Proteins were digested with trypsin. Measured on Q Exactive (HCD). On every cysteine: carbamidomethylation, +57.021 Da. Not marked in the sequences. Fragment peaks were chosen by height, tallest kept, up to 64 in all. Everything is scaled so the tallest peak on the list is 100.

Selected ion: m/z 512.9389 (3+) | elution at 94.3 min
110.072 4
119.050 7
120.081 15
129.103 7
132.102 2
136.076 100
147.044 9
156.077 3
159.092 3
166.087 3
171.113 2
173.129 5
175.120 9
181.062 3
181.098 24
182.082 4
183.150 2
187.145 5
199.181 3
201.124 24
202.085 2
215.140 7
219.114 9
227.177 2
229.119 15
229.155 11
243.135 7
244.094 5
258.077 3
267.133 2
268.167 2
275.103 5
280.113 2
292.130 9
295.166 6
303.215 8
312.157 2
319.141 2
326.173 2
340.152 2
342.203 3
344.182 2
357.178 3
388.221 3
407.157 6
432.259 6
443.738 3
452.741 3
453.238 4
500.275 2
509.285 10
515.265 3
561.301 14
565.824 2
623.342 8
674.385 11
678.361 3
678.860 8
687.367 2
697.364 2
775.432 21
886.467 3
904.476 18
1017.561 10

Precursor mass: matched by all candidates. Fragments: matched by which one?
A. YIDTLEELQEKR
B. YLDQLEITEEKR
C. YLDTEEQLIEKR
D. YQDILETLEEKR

D = YQDILETLEEKR.

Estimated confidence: 99%
Annotated peaks:
136.076	imm(Y)
201.124	internal DI-CO
775.432	y6
904.476	y7
229.119	internal DI
561.301	y4
674.385	y5
1017.561	y8
509.285	y8++
292.130	b2
175.120	y1
678.860	y11-NH3++
303.215	y2
623.342	y10++
243.135	internal LE
215.140	internal TL
407.157	b3
432.259	y3
187.145	internal TL-CO
244.094	internal QD
275.103	b2-NH3
342.203	internal DIL
388.221	y6++
199.181	internal IL-CO
452.741	y7++
886.467	y7-H2O
443.738	y7-H2O++
678.361	y11-H2O++
357.178	internal QDI
344.182	internal LET
326.173	internal LET-H2O
565.824	y9++
227.177	internal IL
500.275	y8-H2O++
687.367	y11++